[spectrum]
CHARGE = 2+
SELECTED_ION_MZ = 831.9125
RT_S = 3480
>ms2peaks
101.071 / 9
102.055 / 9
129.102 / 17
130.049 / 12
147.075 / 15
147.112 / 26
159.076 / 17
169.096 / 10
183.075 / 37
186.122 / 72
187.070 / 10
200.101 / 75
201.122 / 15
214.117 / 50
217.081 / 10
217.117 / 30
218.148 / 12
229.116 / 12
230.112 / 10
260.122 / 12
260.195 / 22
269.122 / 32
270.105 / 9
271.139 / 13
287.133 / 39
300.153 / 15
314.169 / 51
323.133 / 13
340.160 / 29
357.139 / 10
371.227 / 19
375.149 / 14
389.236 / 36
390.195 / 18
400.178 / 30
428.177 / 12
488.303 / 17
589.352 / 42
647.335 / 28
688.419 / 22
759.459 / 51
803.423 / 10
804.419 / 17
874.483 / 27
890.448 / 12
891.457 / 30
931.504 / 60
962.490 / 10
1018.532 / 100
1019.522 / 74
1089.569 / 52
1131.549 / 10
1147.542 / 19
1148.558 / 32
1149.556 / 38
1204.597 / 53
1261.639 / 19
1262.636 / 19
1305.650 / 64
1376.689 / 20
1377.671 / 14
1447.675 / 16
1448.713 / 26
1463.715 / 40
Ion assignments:
y1	147.112
y2	260.195
y3	389.236
y4	488.303
y5	589.352
y6	688.419
y7	759.459
y8	874.483
y9	931.504
y10	1018.532
y11	1089.569
y12	1204.597
y13	1305.650
y14	1376.689
y15	1463.715
b2	200.101
b3	287.133
y1-H2O	129.102
y3-H2O	371.227
b2-NH3	183.075
b3-H2O	269.122
b3-NH3	270.105
b4-H2O	340.160
SA internal	159.076
DA internal	187.070
VT internal	201.122
TD internal	217.081
VE internal	229.116
SAT internal	260.122
SATD internal	375.149
imm Q	101.071
imm E	102.055
Peptide: AQSATDASGN(+0.98)AVTVEIK [0.99]
Elemental formula: C68H115N19O29
Theoretical neutral mass: 1661.8108 Da
Mass error: -0.2 ppm
Backbone bonds with an ion: 15 of 16
Protein: LPXTG cell wall anchor domain-containing protein (GXM18_00980, A0ABX6JG19)
Residues whose order the peaks leave open: A1-Q2

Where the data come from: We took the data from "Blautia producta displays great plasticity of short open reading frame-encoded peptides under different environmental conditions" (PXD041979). The sample was obtained from Blautia producta ATCC 27340 = DSM 2950. Sample details: strain: DSM 2950; genome: CP039126; material: cells; time: exponential phase; medium: YCFA; extract: low-molecular-weight fraction, basic depletion (ACN/TEAB). Protease: trypsin. Fragmented using HCD.